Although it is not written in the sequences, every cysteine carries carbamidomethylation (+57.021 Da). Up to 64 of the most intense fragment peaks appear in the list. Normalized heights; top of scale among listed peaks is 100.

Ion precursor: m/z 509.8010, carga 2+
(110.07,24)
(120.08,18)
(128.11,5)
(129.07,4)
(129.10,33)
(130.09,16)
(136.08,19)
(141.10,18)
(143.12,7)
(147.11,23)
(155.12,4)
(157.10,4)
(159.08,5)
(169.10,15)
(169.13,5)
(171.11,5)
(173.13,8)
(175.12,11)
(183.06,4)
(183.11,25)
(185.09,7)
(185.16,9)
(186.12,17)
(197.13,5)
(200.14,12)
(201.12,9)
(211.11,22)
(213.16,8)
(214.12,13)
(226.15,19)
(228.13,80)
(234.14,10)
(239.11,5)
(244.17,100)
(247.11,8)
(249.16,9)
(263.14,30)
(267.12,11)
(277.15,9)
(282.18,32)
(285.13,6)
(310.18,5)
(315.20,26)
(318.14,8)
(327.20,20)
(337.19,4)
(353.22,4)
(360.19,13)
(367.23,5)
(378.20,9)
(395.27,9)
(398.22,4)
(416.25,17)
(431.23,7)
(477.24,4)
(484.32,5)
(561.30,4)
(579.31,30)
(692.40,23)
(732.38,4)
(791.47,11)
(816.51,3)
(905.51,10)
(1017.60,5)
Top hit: INVLYTAPK
Conf.: 99%
Other candidates: -
PTMs: none; Precursor mass error: +1.5 ppm; Intensity explained: 65%; Bonds covered: 8 of 8; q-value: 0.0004; Residues whose order the peaks leave open: none
Fragment matches:
129.10  y1-H2O
130.09  y1-NH3
136.08  imm(Y)
141.10  internal AP-CO
147.11  y1
169.10  internal AP
185.16  internal VL-CO
186.12  internal NV-CO
200.14  a2
211.11  b2-NH3
213.16  internal VL
214.12  internal NV
226.15  y2-H2O
228.13  b2
244.17  y2
249.16  internal LY-CO
277.15  internal LY
310.18  b3-NH3
315.20  y3
327.20  b3
360.19  internal LYT-H2O
378.20  internal LYT
416.25  y4
561.30  y5-H2O
579.31  y5
692.40  y6
791.47  y7
905.51  y8

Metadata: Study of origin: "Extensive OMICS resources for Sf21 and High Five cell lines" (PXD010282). Species in the dataset: Spodoptera frugiperda and Trichoplusia ni. The sample: strain: Sf21; material: cells; extract: tryptic peptides, high pH reversed-phase prefractionated; method: MaxQuant Andromeda peak list, HCD FTMS. The digest was prepared with trypsin. Peaks come from MaxQuant's processed lists, in which most multiply charged fragments are given as 1+.